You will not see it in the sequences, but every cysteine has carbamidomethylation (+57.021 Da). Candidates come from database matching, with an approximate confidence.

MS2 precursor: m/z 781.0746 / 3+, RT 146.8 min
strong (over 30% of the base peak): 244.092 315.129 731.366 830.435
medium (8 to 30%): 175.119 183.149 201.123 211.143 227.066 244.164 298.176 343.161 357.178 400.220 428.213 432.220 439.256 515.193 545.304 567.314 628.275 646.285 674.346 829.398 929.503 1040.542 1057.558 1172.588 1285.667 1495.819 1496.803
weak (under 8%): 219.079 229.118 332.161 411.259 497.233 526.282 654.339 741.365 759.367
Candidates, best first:
  DQAISMISPLIDQVVGELGAER, probability 99%
Mass error: +1.0 ppm
Matched intensity: 93%
Bonds covered: 16 of 21
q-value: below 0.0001
Protein match: Transcriptional regulator, putative (SPO0068, Q5LWM5)
Taxon: Ruegeria pomeroyi
Neutral mass: 2340.202 Da
Order not fixed by the main ion series: D1-Q2, S5-M6, P9-L10, G19-E21
Marked peaks:
175.119	y(1)
183.149	int. PL-CO
201.123	int. IS
211.143	int. PL
219.079	int. SM
227.066	b(2)-NH3
229.118	int. ID
244.092	b(2)
298.176	int. ISP
315.129	b(3)
332.161	int. ISM
343.161	int. DQV
357.178	y(7)-H2O++
400.220	a(4)
411.259	int. ISPL
428.213	b(4)
432.220	y(4)
439.256	int. PLID
497.233	b(5)-H2O
545.304	y(5)
567.314	int. PLIDQ
628.275	b(6)-H2O
646.285	b(6)
674.346	y(6)
731.366	y(7)
741.365	b(7)-H2O
759.367	b(7)
830.435	y(8)
929.503	y(9)
1040.542	y(10)-NH3
1057.558	y(10)
1172.588	y(11)
1285.667	y(12)
1495.819	y(14)

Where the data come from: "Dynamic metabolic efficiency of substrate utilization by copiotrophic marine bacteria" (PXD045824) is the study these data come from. Organisms in this study: Alteromonas macleodii and Ruegeria pomeroyi DSS-3. Sample details: strain: DSS-3; material: cells; medium: acetate. Peptides were produced with trypsin as the protease. Recorded on Orbitrap Fusion.